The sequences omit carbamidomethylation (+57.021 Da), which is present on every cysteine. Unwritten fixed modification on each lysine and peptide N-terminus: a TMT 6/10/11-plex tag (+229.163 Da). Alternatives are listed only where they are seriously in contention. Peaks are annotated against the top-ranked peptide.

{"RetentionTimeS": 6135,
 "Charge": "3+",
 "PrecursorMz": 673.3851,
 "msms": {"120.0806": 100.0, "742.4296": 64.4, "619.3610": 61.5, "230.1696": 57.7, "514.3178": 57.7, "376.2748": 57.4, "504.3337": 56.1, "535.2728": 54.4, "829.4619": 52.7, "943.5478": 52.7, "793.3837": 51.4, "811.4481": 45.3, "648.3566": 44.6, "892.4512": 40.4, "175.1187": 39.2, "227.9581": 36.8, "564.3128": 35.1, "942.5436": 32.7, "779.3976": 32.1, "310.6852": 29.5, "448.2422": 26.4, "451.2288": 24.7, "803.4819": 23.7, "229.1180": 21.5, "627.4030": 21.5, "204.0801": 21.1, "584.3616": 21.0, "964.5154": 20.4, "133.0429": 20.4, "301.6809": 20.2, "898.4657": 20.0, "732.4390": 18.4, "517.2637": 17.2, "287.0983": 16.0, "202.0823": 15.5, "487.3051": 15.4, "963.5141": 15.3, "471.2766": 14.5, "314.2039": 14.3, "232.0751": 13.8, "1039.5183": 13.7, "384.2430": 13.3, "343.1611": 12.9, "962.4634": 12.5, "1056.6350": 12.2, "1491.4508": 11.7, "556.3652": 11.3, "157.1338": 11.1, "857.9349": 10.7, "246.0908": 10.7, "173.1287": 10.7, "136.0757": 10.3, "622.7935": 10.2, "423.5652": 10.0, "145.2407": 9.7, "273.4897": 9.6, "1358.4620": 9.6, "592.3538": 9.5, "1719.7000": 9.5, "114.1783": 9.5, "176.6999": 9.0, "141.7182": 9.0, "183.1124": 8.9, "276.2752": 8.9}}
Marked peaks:
- y(1), 376.27
- y(2), 504.33
- y(3), 619.36
- y(4), 732.44
- y(5), 803.48
- y(6), 963.51
- b(3), 514.32
- b(4), 627.40
- b(5), 742.43
- b(6), 829.46
- b(7), 942.54
- y(2)-NH3, 487.31
- b(6)-H2O, 811.45
- immonium C(cam), 133.04
- tag ion, 230.17
Sequences that fit:
1. QGVIDSLLCAIDQK (very high)
Modifications: only the fixed ones
Elemental formula: C82[13C]8H154N20[15N]2O27S
Mass error: +2.5 ppm
Intensity explained: 37%
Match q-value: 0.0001
Protein match: Serine protease persephone (psh, Q9VWU1)
Residues: 316-329
Measured neutral mass: 2017.133 Da
Residues whose order the peaks leave open: Q1-V3

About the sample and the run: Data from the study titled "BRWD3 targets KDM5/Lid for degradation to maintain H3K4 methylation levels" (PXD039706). The sample derives from Drosophila melanogaster. The sample was digested using trypsin. The fragmentation method was HCD, and the measurements were made on Orbitrap Fusion.